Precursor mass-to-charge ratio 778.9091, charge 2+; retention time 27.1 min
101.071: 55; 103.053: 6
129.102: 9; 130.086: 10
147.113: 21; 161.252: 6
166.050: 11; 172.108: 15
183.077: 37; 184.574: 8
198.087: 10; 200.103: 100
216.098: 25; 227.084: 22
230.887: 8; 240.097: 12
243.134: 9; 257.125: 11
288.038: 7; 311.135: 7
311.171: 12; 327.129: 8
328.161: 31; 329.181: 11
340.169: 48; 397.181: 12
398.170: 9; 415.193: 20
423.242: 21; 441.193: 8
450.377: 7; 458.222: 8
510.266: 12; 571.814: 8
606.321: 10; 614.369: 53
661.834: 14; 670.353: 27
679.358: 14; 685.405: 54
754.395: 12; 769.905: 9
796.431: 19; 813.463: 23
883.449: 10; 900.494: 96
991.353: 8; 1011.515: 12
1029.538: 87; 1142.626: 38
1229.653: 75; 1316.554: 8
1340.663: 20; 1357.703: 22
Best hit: QQASLKLFEMAYK, 80%
Observed mass: 1555.804 Da
Peak annotations: 101.071 a1+, 129.102 y1-H2O+, 130.086 y1-NH3+, 147.113 y1+, 240.097 b2-NH3+, 257.125 b2+, 311.135 b3-NH3+, 328.161 b3+, 397.181 b4-H2O+, 398.170 b4-NH3+, 415.193 b4+, 510.266 b5-H2O+, 571.814 y9++, 606.321 y10-H2O++, 769.905 prec-H2O++, 1029.538 y8+, 1142.626 y9+, 1229.653 y10+

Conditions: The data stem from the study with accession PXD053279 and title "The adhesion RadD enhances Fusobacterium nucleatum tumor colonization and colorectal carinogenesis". This one is from Homo sapiens. Surface biotinylated F. nucleatum membrane proteins were bound to streptavidin agarose and incubated with HCT116 membrane proteins. Eluates were reduced, alkylated and trypsin digested, then analysed on a Q Exactive HF. Experimental condition: strain: HCT116 (prey membrane proteins); material: streptavidin pull-down eluate; genotype: wild type F. nucleatum bait; treatment: bait: biotinylated F. nucleatum membrane proteins. For digestion, trypsin was used. Peptides were fragmented with HCD and the spectra were recorded on Q Exactive HF.